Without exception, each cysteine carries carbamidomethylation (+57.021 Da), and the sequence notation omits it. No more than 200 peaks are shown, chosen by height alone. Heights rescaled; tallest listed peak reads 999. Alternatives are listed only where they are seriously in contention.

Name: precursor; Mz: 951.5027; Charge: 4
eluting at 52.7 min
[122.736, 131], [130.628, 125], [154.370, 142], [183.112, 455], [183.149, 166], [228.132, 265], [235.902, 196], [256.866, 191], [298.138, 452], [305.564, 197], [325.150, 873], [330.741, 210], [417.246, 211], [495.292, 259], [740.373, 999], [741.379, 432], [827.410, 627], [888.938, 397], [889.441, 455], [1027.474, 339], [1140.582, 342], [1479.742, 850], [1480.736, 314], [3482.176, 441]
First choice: QVNLQQFIQQTGTKVTVLPAEPIEIEASHADIER
P(correct): 0.60
Fragment assignments: 228.132 [b2], 298.138 [int PAE], 325.150 [b3-NH3], 417.246 [y3], 740.373 [y6], 741.379 [y6+i], 827.410 [y7], 888.938 [y16^2], 889.441 [y16^2+i], 1027.474 [y9], 1140.582 [y10], 1479.742 [y13], 1480.736 [y13+i]

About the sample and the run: Origin (species): Homo sapiens. The sample was digested using trypsin. Spectra were acquired by HCD fragmentation.